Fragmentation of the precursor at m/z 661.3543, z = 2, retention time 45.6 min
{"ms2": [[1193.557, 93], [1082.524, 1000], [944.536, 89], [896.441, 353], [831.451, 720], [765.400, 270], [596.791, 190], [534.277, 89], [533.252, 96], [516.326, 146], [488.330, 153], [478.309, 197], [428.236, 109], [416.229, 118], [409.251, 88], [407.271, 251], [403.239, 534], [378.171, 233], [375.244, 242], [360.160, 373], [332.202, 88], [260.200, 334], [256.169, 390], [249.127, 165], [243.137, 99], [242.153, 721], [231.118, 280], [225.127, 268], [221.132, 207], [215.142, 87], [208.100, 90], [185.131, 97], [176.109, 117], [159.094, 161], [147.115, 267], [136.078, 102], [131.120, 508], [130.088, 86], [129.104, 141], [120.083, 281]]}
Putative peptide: FTELPTVC[Carbamidomethyl]VQK, probability 99%
Mods: carbamidomethylation on C8; Molecular formula: C59H96N14O18S; Precursor mass error: +14.6 ppm; Backbone bonds with an ion: 5 of 10; Precursor neutral mass: 1320.694 Da
Ions assigned:
mz,ion
120.083,imm F
129.104,y1-H2O
130.088,y1-NH3
147.115,y1
221.132,a2
231.118,b2-H2O
249.127,b2
360.160,b3-H2O
378.171,b3
416.229,y7²⁺
534.277,y4
831.451,y7
944.536,y8

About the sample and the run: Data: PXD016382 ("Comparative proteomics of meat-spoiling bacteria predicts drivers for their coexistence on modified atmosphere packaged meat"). Conditions of this sample: material: bacterial cells; medium: meat simulation medium; time: exponential growth phase. Peptides were generated by digestion with trypsin. Measured on Q Exactive HF-X (HCD).